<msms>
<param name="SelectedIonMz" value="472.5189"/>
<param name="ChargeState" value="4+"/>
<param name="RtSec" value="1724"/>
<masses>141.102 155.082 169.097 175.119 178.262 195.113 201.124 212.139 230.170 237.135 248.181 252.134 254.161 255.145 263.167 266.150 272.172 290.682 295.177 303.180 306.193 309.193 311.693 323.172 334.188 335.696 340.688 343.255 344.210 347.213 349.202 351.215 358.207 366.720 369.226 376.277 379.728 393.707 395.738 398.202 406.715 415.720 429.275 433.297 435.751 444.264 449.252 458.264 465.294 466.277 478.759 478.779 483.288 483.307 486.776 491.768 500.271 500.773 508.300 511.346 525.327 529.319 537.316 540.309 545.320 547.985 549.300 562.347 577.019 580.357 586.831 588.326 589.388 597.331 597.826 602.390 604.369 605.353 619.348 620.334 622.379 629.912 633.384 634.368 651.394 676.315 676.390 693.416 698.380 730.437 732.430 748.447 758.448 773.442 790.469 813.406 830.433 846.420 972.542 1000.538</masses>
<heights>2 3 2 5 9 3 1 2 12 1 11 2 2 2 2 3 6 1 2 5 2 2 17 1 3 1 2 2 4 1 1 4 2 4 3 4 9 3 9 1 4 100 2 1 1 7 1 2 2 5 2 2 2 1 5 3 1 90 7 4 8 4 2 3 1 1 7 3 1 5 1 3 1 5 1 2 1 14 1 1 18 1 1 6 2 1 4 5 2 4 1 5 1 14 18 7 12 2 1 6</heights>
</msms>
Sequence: [TMT6plex]-RGGGGTDLGPPAPPRPR, 99%
Molecular formula: C78[13C]4H136N27[15N]O23; Explained intensity: 75%; Bond coverage: 9 of 16; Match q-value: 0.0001; Source protein: RNA methyltransferase (Mepce, A0A3L7HLY4); Protein's organism: Cricetulus griseus; Observed mass: 1886.046 Da
Matched peaks: 415.72 (b7²⁺) | 500.77 (b9²⁺) | 622.38 (y5) | 790.47 (y7) | 311.69 (y5²⁺) | 605.35 (y5-NH3) | 773.44 (y7-NH3) | 830.43 (b7) | 230.17 (cleaved tag) | 395.74 (y7²⁺) | 525.33 (y4) | 813.41 (b7-NH3) | 508.30 (y4-NH3) | 444.26 (y8²⁺) | 549.30 (b10²⁺) | 1000.54 (b9) | 272.17 (y2) | 303.18 (y5-NH3²⁺) | 693.42 (y6) | 597.33 (b5-NH3) | 175.12 (y1) | 406.72 (b7-H2O²⁺) | 529.32 (y10²⁺) | 676.39 (y6-NH3) | 351.22 (int PPR) | 155.08 (int GP) | 540.31 (b4-NH3) | 195.11 (int PP) | 491.77 (b9-H2O²⁺) | 266.15 (int PPA) | 358.21 (b6²⁺) | 252.13 (int GPP) | 141.10 (int PA-CO) | 169.10 (int PA) | 254.16 (y2-H2O) | 255.15 (y2-NH3) | 483.29 (b3-NH3) | 263.17 (y4²⁺) | 698.38 (b6-NH3) | 435.75 (y8-NH3²⁺) | 972.54 (a9) | 597.83 (b11²⁺) | 323.17 (int GPPA) | 586.83 (y11²⁺) | 347.21 (y6²⁺) | 349.20 (b6-H2O²⁺)

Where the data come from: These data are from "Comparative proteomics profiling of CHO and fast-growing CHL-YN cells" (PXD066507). The sample comes from Cricetulus griseus. Cleaved with trypsin. MS instrument: Orbitrap Fusion Lumos | fragmentation: HCD.